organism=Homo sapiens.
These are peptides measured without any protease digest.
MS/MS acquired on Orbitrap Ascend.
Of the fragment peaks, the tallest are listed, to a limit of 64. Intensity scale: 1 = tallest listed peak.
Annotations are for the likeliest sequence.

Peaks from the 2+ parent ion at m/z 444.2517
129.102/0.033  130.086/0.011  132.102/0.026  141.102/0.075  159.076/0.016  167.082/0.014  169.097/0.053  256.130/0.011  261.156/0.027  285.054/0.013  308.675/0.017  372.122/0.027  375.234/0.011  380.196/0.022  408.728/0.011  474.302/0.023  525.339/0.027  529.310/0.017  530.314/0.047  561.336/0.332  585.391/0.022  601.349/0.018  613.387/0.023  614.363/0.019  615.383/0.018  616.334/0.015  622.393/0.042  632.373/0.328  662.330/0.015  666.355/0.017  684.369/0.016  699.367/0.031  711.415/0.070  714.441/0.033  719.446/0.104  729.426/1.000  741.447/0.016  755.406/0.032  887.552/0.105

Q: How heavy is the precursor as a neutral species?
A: (m/z − 1.00728) × 2 = 886.489 Da.

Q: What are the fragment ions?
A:
132.10 y1
375.23 y3
474.30 y4
561.34 y5
632.37 y6
729.43 y7
408.73 y8 2+
159.08 b2
256.13 b3
614.36 y6-H2O
711.42 y7-H2O
141.10 int. PA-CO
169.10 int. PA

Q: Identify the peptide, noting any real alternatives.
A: ASPASVRSL, secure

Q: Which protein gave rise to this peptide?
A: NHS-like protein 3 (NHSL3, Q9P206), residues 326 to 334.

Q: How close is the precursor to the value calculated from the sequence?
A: The theoretical m/z is 444.2509, which gives an error of +1.8 ppm.

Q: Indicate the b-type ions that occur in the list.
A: b2 and b3.